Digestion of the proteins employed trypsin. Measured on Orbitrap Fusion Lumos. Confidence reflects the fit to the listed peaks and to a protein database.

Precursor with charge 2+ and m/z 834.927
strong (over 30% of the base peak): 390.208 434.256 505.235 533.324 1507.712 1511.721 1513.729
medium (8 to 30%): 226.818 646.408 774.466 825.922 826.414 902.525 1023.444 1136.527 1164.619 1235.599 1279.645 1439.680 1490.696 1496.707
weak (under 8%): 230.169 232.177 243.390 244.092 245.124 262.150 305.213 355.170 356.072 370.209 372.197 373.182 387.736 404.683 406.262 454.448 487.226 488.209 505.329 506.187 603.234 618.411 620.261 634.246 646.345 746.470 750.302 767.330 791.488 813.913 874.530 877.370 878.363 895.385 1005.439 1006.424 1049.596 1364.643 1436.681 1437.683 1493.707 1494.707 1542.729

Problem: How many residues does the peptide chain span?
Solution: 11 residues long.

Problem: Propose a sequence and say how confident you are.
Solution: (tmtpro)-EVLQQFDDQSR (confidence 0.99)

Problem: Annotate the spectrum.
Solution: 244.092 internal DQ, 245.124 y(2)-NH3, 262.150 y(2), 305.213 tag ion, 370.209 internal LQQ, 372.197 y(3)-H2O, 373.182 y(3)-NH3, 390.208 y(3), 406.262 a(1), 434.256 b(1), 487.226 y(4)-H2O, 488.209 y(4)-NH3, 505.235 y(4), 505.329 a(2), 506.187 internal QFDD, 533.324 b(2), 603.234 y(5)-NH3, 618.411 a(3), 620.261 y(5), 646.408 b(3), 746.470 a(4), 750.302 y(6)-NH3, 767.330 y(6), 774.466 b(4), 825.922 prec-H2O(2+), 826.414 prec-NH3(2+), 874.530 a(5), 877.370 y(7)-H2O, 878.363 y(7)-NH3, 895.385 y(7), 902.525 b(5), 1005.439 y(8)-H2O, 1006.424 y(8)-NH3, 1023.444 y(8), 1049.596 b(6), 1136.527 y(9), 1164.619 b(7), 1235.599 y(10), 1279.645 b(8)